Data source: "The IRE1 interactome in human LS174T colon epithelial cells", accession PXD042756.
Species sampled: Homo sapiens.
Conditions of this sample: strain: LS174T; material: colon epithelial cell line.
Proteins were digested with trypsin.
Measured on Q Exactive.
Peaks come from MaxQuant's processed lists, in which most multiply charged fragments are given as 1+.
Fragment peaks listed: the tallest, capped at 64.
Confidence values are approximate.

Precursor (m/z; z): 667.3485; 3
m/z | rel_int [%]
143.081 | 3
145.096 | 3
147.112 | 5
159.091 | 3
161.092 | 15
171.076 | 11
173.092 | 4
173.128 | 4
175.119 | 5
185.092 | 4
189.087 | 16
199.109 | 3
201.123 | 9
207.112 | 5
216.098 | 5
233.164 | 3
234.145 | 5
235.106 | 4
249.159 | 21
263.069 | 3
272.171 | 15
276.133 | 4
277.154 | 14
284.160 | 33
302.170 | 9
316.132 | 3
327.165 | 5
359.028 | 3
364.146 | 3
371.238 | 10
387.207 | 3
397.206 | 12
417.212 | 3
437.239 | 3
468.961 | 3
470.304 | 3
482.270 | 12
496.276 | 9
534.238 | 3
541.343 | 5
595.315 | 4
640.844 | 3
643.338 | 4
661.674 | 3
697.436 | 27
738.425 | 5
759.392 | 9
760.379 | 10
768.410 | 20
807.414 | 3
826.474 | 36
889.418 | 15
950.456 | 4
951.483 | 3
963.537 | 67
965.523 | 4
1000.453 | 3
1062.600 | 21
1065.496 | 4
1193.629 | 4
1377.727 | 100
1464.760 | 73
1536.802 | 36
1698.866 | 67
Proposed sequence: TSLYASPSMVHEGVAVVPR, probability 99%
Chemical formula: C88H142N24O27S; Monoisotopic mass: 1999.0197 Da; Error: +2.0 ppm; Backbone bonds with an ion: 16 of 18; Order not fixed by the main ion series: T1-S2, G13-V14
Ion assignments: a2 161.092, b2-H2O 171.076, int SL-CO 173.128, y1 175.119, int SP 185.092, b2 189.087, int SL 201.123, int YA-CO 207.112, int YA 235.106, int LY-CO 249.159, y2 272.171, int LY 277.154, b3-H2O 284.160, b3 302.170, int PSM 316.132, y3 371.238, y4 470.304, y9(2+) 482.270, y5 541.343, y12(2+) 640.844, parent-NH3(3+) 661.674, y7 697.436, y15-H2O(2+) 759.392, y15(2+) 768.410, y8 826.474, y9 963.537, y10 1062.600, y11 1193.629, y13 1377.727, y14 1464.760, y16 1698.866